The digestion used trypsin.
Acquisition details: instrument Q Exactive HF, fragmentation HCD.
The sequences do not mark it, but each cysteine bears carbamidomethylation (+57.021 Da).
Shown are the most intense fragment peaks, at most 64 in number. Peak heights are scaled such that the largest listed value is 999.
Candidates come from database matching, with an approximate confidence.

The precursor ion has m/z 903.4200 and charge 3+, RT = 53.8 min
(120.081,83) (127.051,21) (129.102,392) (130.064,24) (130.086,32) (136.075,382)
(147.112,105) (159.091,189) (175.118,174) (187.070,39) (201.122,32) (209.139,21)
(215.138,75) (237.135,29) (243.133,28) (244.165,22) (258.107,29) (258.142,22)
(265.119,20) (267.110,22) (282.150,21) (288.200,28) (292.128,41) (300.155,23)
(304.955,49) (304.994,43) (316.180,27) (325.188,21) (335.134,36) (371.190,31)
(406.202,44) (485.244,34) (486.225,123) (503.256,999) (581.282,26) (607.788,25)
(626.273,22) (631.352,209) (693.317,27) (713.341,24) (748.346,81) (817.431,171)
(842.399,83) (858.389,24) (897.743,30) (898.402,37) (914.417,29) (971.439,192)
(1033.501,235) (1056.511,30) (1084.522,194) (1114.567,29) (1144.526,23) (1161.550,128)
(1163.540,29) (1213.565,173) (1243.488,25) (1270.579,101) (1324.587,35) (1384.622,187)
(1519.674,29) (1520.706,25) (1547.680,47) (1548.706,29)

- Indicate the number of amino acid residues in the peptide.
  23 residues long.

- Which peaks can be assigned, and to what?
  y1 at 175.118, y4 at 406.202, y5 at 503.256, y6 at 631.352, y6++ at 316.180, y7 at 817.431, y9 at 1033.501, y10 at 1161.550, y10++ at 581.282, y13++ at 748.346, b2 at 187.070, b3 at 300.155, b7 at 842.399, b8 at 971.439, b8++ at 486.225, b9 at 1084.522, b10 at 1213.565, b11 at 1270.579, b12 at 1384.622, b13 at 1547.680, y5-H2O at 485.244, y10-NH3 at 1144.526, b3-H2O at 282.150, precursor-NH3+++ at 897.743, int. EL-CO at 215.138, int. EL at 243.133, int. QE at 258.107, int. YQ at 292.128, int. GNY at 335.134, imm. Y at 136.075, imm. W at 159.091

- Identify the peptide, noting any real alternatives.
  DALQREEELEGNYQESWKPSGSR
Confidence: 99%

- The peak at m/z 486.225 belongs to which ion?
  The peak at m/z 486.225 is b8++: the first 8 residues (DALQREEE), charge 2+.

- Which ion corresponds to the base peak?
  The peak at m/z 503.256 belongs to y5, i.e. the last 5 residues (PSGSR), charge 1+.